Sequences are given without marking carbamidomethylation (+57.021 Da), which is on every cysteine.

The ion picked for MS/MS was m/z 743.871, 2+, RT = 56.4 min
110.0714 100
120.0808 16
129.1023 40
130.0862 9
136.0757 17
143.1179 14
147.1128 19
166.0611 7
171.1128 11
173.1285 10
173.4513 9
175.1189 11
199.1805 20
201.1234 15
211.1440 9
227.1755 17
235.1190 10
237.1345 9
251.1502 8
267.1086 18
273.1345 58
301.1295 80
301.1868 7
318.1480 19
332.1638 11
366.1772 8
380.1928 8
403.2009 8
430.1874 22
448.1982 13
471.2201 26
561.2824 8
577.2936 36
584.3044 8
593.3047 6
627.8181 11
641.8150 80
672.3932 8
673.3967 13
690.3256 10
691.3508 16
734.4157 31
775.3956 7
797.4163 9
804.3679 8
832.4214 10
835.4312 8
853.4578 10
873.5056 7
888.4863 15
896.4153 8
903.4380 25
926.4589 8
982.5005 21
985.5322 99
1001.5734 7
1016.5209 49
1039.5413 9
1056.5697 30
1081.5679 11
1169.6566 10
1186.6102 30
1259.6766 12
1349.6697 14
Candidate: HYFLEGGVLHEVS
Probability correct: 0.99
Mods: none; Formula: C69H99N17O20; Calculated mass: 1485.7252 Da; Intensity explained: 54%; Bond coverage: 11 of 12; Source protein: Cell division transporter, ATP-binding protein FtsE (SMUL_0847, A0AA86AKB5); Location: 211-223; Organism: Sulfurospirillum multivorans; Order taken from the database: none
Peak assignments: {"471.2201": "y4", "584.3044": "y5", "797.4163": "y8", "926.4589": "y9", "1039.5413": "y10", "1186.6102": "y11", "1349.6697": "y12", "301.1295": "b2", "448.1982": "b3", "561.2824": "b4", "690.3256": "b5", "804.3679": "b7", "903.4380": "b8", "1016.5209": "b9", "577.2936": "b10²⁺", "641.8150": "b11²⁺", "691.3508": "b12²⁺", "430.1874": "b3-H2O", "273.1345": "a2", "251.1502": "LH internal", "267.1086": "HE internal", "366.1772": "HEV internal", "380.1928": "LHE internal", "110.0714": "Imm-H", "120.0808": "Imm-F", "136.0757": "Imm-Y"}

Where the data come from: The study covers Sulfurospirillum multivorans and Sulfurospirillum cavolei NBRC 109482. Conditions of this sample: material: cells; extract: crude extract, short SDS gel cleanup. Digestion of the proteins employed trypsin. Run on Orbitrap Fusion, fragmented with HCD.